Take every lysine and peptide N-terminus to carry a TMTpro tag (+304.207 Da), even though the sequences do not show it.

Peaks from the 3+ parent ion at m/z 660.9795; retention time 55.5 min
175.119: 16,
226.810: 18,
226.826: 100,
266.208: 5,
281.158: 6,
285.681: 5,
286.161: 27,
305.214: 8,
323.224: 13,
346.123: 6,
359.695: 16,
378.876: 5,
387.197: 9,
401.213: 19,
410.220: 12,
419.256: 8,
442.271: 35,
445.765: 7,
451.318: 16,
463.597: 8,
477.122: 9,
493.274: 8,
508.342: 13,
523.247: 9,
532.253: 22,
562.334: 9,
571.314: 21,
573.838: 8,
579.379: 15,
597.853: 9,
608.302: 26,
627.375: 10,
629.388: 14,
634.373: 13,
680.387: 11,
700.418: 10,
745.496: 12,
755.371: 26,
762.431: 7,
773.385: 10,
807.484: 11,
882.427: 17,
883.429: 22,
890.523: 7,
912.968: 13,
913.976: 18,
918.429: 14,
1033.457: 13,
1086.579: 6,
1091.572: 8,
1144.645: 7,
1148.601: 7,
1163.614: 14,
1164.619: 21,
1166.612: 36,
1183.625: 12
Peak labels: {"y1": 175.119, "y6": 608.302, "y7": 755.371, "y8": 918.429, "y9": 1033.457, "b1": 442.271, "b2": 571.314, "b2^2": 286.161, "b3^2": 359.695, "b4^2": 410.220, "b6^2": 532.253, "b4-H2O^2": 401.213, "b6-H2O^2": 523.247, "int. TED": 346.123, "whole tag": 305.214}
Hits:
- HEFTEDYFSTTGSR 0.99
Elemental formula: C81[13C]7H126N20[15N]2O30 | Calculated mass: 1979.9186 Da | Error: -1.0 ppm | Matched intensity: 33% | From protein: Putative phosphoglycerol transferase (Bd1676, Q6MMF7) | Location: 443-456 | Species: Bdellovibrio bacteriovorus | Observed mass: 1979.917 Da | Order taken from the database: S9-S13

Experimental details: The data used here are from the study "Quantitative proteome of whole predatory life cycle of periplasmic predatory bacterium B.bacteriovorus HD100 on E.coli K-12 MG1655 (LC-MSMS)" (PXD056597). The material is from Bdellovibrio bacteriovorus HD100. Sample details: strain: HD100 and K-12 MG1655; material: cell pellet; genotype: wild type; medium: Ca/HEPES buffer. Proteolysis: trypsin. The measurements were made on Orbitrap Fusion Lumos.